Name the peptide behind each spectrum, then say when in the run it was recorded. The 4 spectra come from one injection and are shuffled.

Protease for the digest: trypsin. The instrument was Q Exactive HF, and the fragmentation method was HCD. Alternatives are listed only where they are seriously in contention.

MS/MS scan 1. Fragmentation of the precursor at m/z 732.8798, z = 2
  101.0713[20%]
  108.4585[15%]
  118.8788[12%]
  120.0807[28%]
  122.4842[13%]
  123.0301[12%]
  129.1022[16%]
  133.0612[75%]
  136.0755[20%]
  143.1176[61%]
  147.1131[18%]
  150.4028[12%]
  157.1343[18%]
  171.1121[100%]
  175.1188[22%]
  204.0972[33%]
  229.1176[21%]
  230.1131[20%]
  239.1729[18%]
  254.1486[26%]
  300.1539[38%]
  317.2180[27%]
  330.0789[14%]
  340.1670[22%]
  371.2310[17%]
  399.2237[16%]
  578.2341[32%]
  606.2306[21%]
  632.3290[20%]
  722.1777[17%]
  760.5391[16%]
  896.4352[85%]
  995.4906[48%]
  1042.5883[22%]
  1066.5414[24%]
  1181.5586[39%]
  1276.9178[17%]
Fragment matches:
147.11	y1 +K
317.22	y3 +GL
632.33	y6 +AED
896.44	y8 +YT
995.49	y9 +V
1066.54	y10 +A
1181.56	y11 +D
171.11	b2 +VA
399.22	b4 +LD
129.10	y1-H2O
143.12	a2
371.23	a4
229.12	internal-LD
300.15	internal-ALD
136.08	imm(Y)
Proposed peptide: VALDAVYTAEDGLK
Confidence in the match: very high, 99%
RT: 40.1 min

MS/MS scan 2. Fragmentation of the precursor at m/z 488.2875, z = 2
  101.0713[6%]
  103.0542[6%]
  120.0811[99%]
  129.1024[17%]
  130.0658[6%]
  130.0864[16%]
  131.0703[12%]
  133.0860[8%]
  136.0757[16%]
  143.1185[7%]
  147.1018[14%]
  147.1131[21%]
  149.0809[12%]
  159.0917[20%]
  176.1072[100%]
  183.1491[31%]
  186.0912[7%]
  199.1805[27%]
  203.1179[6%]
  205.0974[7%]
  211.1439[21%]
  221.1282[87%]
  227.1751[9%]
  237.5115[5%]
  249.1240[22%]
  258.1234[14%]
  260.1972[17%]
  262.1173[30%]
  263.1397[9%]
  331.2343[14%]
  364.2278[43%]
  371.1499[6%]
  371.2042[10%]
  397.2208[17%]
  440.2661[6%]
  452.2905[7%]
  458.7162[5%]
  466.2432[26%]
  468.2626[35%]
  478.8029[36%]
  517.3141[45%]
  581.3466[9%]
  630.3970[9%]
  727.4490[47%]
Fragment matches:
147.11	y1 +K
260.20	y2 +L
331.23	y3 +A
517.31	y4 +W
630.40	y5 +I
727.45	y6 +P
364.23	y6(2+)
249.12	b2 +FT
129.10	y1-H2O
130.09	y1-NH3
221.13	a2
183.15	internal-PI-CO
211.14	internal-PI
258.12	internal-WA
397.22	internal-PIW
468.26	internal-PIWA
581.35	internal-PIWAL
120.08	imm(F)
159.09	imm(W)
Proposed peptide: FTPIWALK
Confidence in the match: very high, 99%
RT: 47.9 min

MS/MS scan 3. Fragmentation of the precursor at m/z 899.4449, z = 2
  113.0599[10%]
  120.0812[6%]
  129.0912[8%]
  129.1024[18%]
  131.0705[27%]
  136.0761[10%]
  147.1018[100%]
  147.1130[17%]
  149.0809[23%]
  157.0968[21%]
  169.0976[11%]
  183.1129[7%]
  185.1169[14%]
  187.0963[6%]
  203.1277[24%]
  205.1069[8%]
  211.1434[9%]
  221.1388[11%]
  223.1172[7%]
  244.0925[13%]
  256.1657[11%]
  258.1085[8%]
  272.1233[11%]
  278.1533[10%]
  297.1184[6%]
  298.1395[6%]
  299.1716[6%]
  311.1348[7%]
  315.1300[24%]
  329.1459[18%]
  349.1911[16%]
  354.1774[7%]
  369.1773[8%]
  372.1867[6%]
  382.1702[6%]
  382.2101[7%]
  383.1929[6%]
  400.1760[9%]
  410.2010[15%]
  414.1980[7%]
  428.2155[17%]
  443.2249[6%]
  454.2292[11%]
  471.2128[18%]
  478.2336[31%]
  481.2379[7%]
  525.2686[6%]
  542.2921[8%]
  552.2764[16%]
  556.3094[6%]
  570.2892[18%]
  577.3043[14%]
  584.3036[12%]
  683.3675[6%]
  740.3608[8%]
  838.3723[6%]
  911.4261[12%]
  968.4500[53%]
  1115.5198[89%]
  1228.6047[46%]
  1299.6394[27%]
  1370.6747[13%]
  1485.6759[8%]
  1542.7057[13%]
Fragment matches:
147.11	y1 +K
278.15	y2 +M
349.19	y3 +A
478.23	y4 +E
577.30	y5 +V
740.36	y6 +Y
911.43	y8 +GN
968.45	y9 +G
1115.52	y10 +F
1228.60	y11 +I
1299.64	y12 +A
1370.67	y13 +A
157.10	b2 +VG
256.17	b3 +V
428.22	b5 +GD
570.29	b7 +AA
683.37	b8 +I
410.20	b5-H2O
481.24	b6-H2O
552.28	b7-H2O
129.10	a2
542.29	a7
244.09	internal-GDA
258.11	internal-DAA
272.12	internal-VGD
315.13	internal-GDAA
329.15	internal-GVGD
120.08	imm(F)
136.08	imm(Y)
Proposed peptide: VGVGDAAIFGGNYVEAMK
Confidence in the match: very high, 99%
RT: 48.9 min

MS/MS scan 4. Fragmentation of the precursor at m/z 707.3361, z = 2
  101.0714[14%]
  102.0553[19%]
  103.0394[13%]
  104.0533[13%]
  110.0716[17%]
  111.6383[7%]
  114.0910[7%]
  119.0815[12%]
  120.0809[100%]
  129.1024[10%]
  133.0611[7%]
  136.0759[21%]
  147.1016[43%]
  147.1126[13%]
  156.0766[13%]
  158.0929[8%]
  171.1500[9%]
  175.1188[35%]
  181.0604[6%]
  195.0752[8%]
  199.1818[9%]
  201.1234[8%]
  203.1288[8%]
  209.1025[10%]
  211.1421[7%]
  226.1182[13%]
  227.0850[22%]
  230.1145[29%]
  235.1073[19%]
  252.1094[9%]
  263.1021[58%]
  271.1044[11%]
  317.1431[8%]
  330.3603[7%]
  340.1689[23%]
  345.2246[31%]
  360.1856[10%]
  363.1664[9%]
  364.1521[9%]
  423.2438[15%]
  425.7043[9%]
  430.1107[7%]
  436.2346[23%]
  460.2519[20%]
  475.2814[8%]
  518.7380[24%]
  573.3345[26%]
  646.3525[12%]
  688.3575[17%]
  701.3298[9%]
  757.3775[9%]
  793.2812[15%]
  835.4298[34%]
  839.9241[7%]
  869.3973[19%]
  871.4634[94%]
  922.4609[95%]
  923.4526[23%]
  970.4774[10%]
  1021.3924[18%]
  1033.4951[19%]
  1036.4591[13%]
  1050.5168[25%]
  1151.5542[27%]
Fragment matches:
175.12	y1 +R
345.22	y3 +AV
460.25	y4 +D
573.33	y5 +L
688.36	y6 +D
835.43	y7 +F
922.46	y8 +S
1050.52	y9 +Q
1151.55	y10 +T
263.10	b2 +FD
364.15	b3 +T
158.09	y1-NH3
1033.50	y9-NH3
235.11	a2
230.11	internal-TQ
317.14	internal-TQS
363.17	internal-QSF
101.07	imm(Q)
120.08	imm(F)
Proposed peptide: FDTQSFDLDAVR
Confidence in the match: very high, 99%
RT: 42.5 min